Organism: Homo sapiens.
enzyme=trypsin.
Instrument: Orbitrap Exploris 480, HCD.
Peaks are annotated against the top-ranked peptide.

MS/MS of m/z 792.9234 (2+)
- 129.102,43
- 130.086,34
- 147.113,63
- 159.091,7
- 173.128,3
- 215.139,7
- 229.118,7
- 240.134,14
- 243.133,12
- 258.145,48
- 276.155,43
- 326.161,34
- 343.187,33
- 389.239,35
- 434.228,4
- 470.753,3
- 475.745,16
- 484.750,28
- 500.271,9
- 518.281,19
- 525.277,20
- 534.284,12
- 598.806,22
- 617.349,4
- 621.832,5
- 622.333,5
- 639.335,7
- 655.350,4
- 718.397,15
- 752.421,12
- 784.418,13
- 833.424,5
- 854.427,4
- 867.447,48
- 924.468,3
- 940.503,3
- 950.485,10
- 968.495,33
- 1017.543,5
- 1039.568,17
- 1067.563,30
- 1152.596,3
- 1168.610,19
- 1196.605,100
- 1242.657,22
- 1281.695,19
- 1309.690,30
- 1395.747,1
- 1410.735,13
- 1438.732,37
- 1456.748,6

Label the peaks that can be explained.
129.10 = y1-18, 130.09 = y1-17, 147.11 = y1, 159.09 = imm W, 215.14 = EL-28 internal, 229.12 = LD internal, 243.13 = EL internal, 258.15 = y2-18, 276.16 = y2, 326.16 = b2-17, 343.19 = b2, 389.24 = y3, 434.23 = b7^2, 475.75 = b8-18^2, 484.75 = b8^2, 500.27 = y4-18, 518.28 = y4, 525.28 = b9-18^2, 534.28 = b9^2, 598.81 = b10^2, 617.35 = y5, 621.83 = y11^2, 622.33 = y11^2+i, 639.34 = b5, 655.35 = b11^2, 718.40 = y6, 752.42 = b6, 833.42 = y7, 867.45 = b7, 940.50 = a8, 950.49 = b8-18, 968.50 = b8, 1017.54 = y9, 1039.57 = a9, 1067.56 = b9, 1168.61 = a10, 1196.61 = b10, 1242.66 = y11, 1281.70 = a11, 1309.69 = b11, 1410.74 = a12, 1438.73 = b12

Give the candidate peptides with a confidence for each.
WRPQALDTVELEK (99%)

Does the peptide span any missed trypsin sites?
None.